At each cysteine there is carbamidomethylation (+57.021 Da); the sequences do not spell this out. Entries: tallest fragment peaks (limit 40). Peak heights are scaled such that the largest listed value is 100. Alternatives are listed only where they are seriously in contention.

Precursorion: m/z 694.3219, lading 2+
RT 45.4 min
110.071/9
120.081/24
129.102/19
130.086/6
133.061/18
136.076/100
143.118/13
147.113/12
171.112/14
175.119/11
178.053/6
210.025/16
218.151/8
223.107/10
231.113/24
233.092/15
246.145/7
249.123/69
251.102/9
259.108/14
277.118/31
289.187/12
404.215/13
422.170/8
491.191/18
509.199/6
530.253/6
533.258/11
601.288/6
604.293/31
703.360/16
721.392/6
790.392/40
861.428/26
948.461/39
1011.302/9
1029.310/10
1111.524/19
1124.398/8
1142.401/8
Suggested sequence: EFYSASVAEDAAK
Chance of being right: 0.99
PTMs: none
Calculated monoisotopic mass: 1386.6303 Da
Precursor mass error: -0.8 ppm
Share of listed intensity explained: 78%
Bond coverage: 11 of 12
Precursor neutral mass: 1386.629 Da
Residues whose order the peaks leave open: E1-F2
Fragment matches: 120.08: imm. F; 129.10: y1-H2O; 130.09: y1-NH3; 136.08: imm. Y; 143.12: int VA-CO; 147.11: y1; 171.11: int VA; 218.15: y2; 223.11: int YS-CO; 233.09: int YS-H2O; 249.12: a2; 251.10: int YS; 259.11: b2-H2O; 277.12: b2; 289.19: y3; 404.22: y4; 422.17: b3-H2O; 509.20: b4-H2O; 533.26: y5; 604.29: y6; 703.36: y7; 790.39: y8; 861.43: y9; 948.46: y10; 1111.52: y11

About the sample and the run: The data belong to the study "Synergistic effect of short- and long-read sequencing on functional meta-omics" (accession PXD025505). Experimental condition: organism: human gut metagenome; material: feces; clinical group: healthy; extract: protein fraction from sequential DNA/RNA/protein extraction, in-gel tryptic digest. Digestion enzyme: trypsin. The instrument was Q Exactive HF.